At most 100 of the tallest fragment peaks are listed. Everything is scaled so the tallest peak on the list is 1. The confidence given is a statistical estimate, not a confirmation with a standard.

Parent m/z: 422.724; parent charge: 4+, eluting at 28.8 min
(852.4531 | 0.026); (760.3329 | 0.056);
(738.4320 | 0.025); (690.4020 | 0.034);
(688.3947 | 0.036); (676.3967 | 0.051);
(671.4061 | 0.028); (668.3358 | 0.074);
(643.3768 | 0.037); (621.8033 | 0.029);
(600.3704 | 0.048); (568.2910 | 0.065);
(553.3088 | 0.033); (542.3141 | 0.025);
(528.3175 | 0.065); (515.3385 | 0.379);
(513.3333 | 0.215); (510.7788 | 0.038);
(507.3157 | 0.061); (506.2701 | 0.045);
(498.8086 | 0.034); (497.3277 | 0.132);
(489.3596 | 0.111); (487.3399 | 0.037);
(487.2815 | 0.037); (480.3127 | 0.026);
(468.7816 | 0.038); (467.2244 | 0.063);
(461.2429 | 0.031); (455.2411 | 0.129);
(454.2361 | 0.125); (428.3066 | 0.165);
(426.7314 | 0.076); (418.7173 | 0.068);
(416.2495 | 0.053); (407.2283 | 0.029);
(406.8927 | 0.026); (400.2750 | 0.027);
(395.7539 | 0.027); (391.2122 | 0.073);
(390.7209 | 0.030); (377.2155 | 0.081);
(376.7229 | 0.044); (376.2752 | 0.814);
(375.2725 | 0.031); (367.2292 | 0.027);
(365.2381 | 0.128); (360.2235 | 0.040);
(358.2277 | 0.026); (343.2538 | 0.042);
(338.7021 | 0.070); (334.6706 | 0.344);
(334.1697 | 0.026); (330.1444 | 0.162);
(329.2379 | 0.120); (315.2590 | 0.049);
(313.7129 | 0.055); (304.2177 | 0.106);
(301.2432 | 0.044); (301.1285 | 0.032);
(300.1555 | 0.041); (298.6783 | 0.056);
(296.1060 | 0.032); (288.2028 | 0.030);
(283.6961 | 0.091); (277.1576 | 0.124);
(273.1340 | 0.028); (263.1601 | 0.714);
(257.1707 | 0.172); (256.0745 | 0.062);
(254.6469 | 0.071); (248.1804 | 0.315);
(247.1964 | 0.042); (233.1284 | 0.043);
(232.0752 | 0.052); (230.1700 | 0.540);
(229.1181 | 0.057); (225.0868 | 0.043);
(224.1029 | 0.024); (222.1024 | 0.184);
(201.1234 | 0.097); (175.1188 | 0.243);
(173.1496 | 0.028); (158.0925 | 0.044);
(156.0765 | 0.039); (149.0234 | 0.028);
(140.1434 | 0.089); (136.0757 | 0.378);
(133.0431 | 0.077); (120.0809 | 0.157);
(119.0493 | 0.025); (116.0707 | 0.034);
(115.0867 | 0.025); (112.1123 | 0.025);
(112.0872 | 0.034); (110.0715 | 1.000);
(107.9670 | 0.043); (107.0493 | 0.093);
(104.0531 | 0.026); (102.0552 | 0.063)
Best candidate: [TMT6plex]-WHDIAC[Carbamidomethyl]YHK[TMT6plex]
Certainty: 99%
Not ruled out: -
Modified residues: a TMT 6/10/11-plex tag on the N-terminus, carbamidomethylation on C6 and a TMT 6/10/11-plex tag on K9
Formula: C72[13C]8H116N18[15N]2O18S
Intensity explained: 44%
Bonds covered: 8 of 8
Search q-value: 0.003
Order not fixed by the main ion series: none
Ions assigned:
110.07	immonium H
133.04	immonium C(cam)
136.08	immonium Y
230.17	whole tag
257.17	y_2²⁺
277.16	b_2²⁺
300.16	internal-DIA
334.67	b_3²⁺
338.70	y_3²⁺
376.28	y_1
391.21	b_4²⁺
416.25	b_1
418.72	y_4²⁺
426.73	b_5²⁺
454.24	y_5²⁺
510.78	y_6²⁺
513.33	y_2
553.31	b_2
568.29	y_7²⁺
668.34	b_3
676.40	y_3
852.45	b_5

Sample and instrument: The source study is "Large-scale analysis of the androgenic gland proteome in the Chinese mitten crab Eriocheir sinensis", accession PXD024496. The biological material was derived from Eriocheir sinensis. Androgenic glands ground in liquid nitrogen, sonicated in lysis buffer, proteins digested; peptides likely fractionated and analysed by LC-MS/MS on a Q Exactive HF. Sample details: material: androgenic gland. Proteins were subjected to digestion with trypsin. The instrument was Q Exactive HF, and the fragmentation method was HCD.